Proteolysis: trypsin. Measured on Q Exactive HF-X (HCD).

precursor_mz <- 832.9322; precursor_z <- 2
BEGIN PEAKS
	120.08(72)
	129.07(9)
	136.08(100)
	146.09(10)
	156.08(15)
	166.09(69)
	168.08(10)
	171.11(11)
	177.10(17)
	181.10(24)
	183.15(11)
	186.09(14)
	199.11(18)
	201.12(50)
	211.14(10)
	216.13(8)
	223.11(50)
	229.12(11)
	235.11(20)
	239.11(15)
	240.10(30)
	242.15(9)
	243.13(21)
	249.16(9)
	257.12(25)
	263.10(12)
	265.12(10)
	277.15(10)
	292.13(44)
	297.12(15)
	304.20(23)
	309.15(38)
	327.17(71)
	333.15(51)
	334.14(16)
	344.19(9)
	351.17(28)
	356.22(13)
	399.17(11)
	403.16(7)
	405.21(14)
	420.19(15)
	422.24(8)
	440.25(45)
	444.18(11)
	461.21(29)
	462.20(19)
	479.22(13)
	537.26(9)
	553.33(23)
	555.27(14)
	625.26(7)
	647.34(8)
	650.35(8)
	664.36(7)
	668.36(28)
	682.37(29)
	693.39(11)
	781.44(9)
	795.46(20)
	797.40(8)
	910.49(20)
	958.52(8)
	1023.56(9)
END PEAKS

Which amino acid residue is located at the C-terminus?
Phenylalanine, written F.

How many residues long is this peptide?
Number of residues: 14.

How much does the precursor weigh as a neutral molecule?
The value is 1663.850 Da, the product of (m/z − 1.00728) and 2.

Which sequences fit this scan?
DLPTQLLELYQQGF
P(correct): 0.99

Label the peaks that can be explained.
120.08 imm F | 136.08 imm Y | 166.09 y1 | 201.12 a2 | 223.11 y2 | 229.12 b2 | 309.15 PTQ-18 internal | 327.17 PTQ internal | 333.15 y3-18 | 334.14 y3-17 | 351.17 y3 | 356.22 LLE internal | 405.21 LYQ internal | 420.19 YQQ internal | 440.25 LPTQ internal | 461.21 y4-18 | 462.20 y4-17 | 479.22 y4 | 537.26 b5-18 | 553.33 PTQLL internal | 555.27 b5 | 625.26 y5-17 | 650.35 b6-18 | 668.36 b6 | 682.37 PTQLLE internal | 781.44 b7 | 910.49 b8 | 1023.56 b9

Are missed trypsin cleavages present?
Zero missed sites.

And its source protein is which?
Raftlin, lipid raft linker 1 (RFTN1, A0A8I3WKS5, Callithrix jacchus), residues 64 to 77.

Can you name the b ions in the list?
b2, b5, b6, b7, b8 and b9.